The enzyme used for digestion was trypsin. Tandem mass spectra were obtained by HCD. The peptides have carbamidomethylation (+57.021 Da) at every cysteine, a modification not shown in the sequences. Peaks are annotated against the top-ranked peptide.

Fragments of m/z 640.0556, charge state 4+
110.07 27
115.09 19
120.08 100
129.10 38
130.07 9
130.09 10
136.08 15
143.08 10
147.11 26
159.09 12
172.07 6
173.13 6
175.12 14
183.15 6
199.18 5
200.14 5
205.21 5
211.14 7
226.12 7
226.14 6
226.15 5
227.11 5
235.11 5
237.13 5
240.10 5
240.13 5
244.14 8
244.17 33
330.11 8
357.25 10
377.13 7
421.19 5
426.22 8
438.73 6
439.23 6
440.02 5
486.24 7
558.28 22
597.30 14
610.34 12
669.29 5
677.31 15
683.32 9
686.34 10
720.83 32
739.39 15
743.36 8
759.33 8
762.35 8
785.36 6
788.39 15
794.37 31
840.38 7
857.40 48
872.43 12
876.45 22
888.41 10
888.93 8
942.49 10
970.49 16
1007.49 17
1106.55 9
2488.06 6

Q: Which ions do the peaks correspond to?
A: 175.12 (y1 +R) | 426.22 (y3 +HN) | 610.34 (y5 +AL) | 739.39 (y6 +E) | 876.45 (y7 +H) | 438.73 (y7++) | 1007.49 (y8 +M) | 1106.55 (y9 +V) | 597.30 (y10++ +S) | 677.31 (y11++ +C) | 720.83 (y12++ +S) | 794.37 (y13++ +F) | 244.14 (b2 +SR) | 558.28 (b4 +WQ) | 686.34 (b5 +Q) | 743.36 (b6 +G) | 857.40 (b7 +N) | 970.49 (b8 +I) | 785.36 (y13-H2O++) | 227.11 (b2-NH3) | 840.38 (b7-NH3) | 942.49 (a8) | 172.07 (internal GN) | 235.11 (internal FS) | 110.07 (imm. H) | 120.08 (imm. F) | 159.09 (imm. W) | 439.23 (y7++ isotope)

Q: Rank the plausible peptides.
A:
1. SRWQQGNIFSCSVMHEALHNR (high)

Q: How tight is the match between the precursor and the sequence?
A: That is an error of +2.7 ppm, since the calculated m/z is 640.0538.